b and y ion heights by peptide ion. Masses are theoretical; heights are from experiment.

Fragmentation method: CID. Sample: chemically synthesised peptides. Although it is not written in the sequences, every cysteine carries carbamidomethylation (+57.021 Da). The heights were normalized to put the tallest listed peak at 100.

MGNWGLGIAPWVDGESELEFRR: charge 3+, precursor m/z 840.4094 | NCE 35
303.112[2] b3
478.288[1] y3
489.191[4] b4
546.213[2] b5
561.781[7] y9++
607.331[1] y4
619.294[1] y10++
659.297[5] b6
668.828[2] y11++
716.318[3] b7
720.415[3] y5
761.868[3] y12++
810.394[26] y13++
829.403[7] b8
845.913[4] y14++
849.458[1] y6
900.440[3] b9
902.455[20] y15++
930.966[100] y16++
936.490[2] y7
987.508[22] y17++
997.492[2] b10
1016.018[68] y18++
1065.532[2] y8
1109.058[15] y19++
1122.554[5] y9
1173.055[2] b21++
1194.590[3] y21++

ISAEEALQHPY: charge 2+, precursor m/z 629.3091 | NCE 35
201.123[14] b2
272.160[3] b3
279.134[55] y2
364.690[2] y6++
401.203[19] b4
416.193[75] y3
429.211[2] y7++
490.246[5] b9++
493.733[5] y8++
529.251[28] y9++
530.246[18] b5
538.772[4] b10++
544.251[65] y4
572.767[16] y10++
601.283[57] b6
657.336[100] y5
714.367[33] b7
728.373[72] y6
842.425[56] b8
857.415[63] y7
979.484[65] b9
986.458[31] y8
1057.495[49] y9
1144.527[20] y10

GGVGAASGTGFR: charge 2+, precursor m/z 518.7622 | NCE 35
175.119[3] y1
214.119[7] b3
271.140[8] b4
322.187[8] y2
342.177[38] b5
379.209[21] y3
412.206[12] y9++
413.214[49] b6
461.741[19] y10++
480.257[19] y4
490.251[3] y11++
500.246[49] b7
537.278[72] y5
557.268[6] b8
624.310[100] y6
658.315[6] b9
695.347[95] y7
715.337[4] b10
766.384[24] y8
823.406[48] y9
862.405[3] b11

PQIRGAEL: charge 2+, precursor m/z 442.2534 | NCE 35
132.102[5] y1
226.119[34] b2
248.156[1] b4++
261.145[2] y2
312.185[11] b6++
329.698[1] y6++
332.182[1] y3
339.203[5] b3
376.706[100] b7++
389.203[2] y4
393.727[2] y7++
495.304[9] b4
545.304[19] y5
552.325[2] b5
623.362[20] b6
658.388[81] y6
752.405[40] b7
786.447[25] y7